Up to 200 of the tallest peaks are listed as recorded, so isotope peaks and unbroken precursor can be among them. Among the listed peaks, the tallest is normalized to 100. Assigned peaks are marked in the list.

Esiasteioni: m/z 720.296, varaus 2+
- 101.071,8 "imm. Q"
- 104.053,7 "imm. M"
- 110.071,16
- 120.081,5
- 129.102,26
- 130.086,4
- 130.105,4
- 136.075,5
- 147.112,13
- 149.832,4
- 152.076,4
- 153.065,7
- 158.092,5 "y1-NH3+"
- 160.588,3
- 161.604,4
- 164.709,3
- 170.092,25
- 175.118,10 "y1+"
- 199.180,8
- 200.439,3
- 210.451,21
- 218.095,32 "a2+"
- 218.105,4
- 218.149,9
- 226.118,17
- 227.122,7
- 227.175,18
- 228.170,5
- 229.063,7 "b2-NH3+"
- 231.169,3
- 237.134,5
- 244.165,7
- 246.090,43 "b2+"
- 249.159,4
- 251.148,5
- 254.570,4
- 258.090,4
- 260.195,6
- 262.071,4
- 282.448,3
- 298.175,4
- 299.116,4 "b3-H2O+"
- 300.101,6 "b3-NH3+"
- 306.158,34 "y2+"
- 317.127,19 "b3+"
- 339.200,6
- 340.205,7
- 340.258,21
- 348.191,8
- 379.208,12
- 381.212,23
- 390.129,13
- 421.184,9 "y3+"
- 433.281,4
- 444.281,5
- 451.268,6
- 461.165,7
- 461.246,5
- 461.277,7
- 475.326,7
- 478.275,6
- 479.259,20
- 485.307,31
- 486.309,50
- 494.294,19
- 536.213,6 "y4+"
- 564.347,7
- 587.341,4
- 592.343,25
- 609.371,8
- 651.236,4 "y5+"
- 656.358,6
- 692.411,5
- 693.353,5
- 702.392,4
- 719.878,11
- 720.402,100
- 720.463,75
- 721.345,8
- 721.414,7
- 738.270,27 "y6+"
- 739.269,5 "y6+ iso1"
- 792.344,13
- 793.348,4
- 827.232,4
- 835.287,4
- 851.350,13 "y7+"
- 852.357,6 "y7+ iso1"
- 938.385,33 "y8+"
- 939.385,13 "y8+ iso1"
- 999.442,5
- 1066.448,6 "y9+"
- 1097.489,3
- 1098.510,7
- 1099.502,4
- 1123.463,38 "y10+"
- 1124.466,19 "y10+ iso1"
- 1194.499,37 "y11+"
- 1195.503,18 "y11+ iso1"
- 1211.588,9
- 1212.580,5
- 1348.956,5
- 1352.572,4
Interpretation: NMAGQSLSDDDMR
Chance of being right: 99%
Elemental formula: C54H90N18O24S2
Theoretical neutral mass: 1438.5817 Da
Bond coverage: 11 of 12
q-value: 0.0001
Protein: Uncharacterized protein LOC116295428 (LOC116295428, A0A6P8HUV9)
Neutral mass: 1438.577 Da
Order not fixed by the main ion series: N1-M2

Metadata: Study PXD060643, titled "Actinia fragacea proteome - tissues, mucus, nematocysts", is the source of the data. The sample is from Actinia fragacea. Sample conditions: material: nematocysts; extract: SDT buffer protein extract, trypsin digest. The peptides come from proteins digested with trypsin. For these measurements the instrument was Q Exactive HF.